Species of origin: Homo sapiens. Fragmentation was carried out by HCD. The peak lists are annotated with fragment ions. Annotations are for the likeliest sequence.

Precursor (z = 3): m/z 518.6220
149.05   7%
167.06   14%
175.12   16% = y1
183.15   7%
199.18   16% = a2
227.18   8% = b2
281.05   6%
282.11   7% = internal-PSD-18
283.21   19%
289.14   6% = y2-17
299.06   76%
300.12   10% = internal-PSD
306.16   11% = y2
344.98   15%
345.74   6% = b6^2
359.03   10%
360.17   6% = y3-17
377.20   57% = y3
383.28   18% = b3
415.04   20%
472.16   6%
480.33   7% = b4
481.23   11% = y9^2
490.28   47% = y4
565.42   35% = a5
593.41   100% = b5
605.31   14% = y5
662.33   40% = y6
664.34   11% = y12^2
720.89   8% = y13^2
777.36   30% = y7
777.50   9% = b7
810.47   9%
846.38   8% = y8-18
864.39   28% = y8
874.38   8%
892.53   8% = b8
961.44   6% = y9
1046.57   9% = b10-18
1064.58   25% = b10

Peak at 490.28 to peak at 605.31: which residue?
A residue mass of 115.03, that of aspartate (D), matches the observed gap of 115.03.

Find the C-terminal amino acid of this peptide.
The residue is arginine (R).

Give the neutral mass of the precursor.
Computed: 1552.844 Da. Method: (m/z − 1.00728) × 3.

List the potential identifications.
LLRPLPSDGDIAMR (0.99)

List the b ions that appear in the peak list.
b2, b3, b4, b5, b6, b7, b8 and b10.

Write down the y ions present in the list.
y1, y2, y3, y4, y5, y6, y7, y8, y9, y12 and y13.

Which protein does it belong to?
Golgi-associated RAB2 interactor protein 5A (GARIN5A, Q6IPT2), residues 52 to 65.

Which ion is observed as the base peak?
The ion b5 gives the peak at m/z 593.41; it corresponds to the first 5 residues (LLRPL), charge 1+.